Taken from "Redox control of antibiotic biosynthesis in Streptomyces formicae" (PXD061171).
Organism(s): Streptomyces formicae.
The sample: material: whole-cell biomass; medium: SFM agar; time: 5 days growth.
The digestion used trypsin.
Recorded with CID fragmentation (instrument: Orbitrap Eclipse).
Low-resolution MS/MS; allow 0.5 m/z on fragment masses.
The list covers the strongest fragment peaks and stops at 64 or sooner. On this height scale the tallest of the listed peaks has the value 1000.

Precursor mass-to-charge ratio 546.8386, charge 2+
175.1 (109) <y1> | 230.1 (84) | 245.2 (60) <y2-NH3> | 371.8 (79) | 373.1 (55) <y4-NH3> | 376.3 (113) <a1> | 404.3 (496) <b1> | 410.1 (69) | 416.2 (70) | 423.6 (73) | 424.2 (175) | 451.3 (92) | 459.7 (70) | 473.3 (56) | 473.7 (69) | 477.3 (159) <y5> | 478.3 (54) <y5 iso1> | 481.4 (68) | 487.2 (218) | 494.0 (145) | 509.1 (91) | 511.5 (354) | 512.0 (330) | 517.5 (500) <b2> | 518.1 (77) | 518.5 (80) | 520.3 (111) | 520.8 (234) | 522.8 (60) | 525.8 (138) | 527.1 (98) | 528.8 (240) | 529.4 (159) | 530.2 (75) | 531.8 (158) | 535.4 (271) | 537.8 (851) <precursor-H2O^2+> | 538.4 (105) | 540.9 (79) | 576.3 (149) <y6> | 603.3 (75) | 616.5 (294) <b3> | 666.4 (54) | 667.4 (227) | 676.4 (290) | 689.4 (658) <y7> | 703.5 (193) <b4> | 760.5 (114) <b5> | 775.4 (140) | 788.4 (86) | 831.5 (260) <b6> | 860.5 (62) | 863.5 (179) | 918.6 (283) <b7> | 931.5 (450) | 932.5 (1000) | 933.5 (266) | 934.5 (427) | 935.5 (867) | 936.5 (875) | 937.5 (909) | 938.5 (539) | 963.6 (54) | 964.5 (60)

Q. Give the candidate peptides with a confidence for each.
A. [TMTpro]-VLVSGASR, probability 0.99

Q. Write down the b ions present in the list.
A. b1, b2, b3, b4, b5, b6 and b7.

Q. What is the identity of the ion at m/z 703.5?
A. m/z 703.5 = b4; the first 4 residues (VLVS), charge 1+.

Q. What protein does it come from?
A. 3-oxoacyl-[acyl-carrier protein] reductase (KY5_1820, A0A291Q5M2), residues 10 to 17.

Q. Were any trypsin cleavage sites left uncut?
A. Count: 0.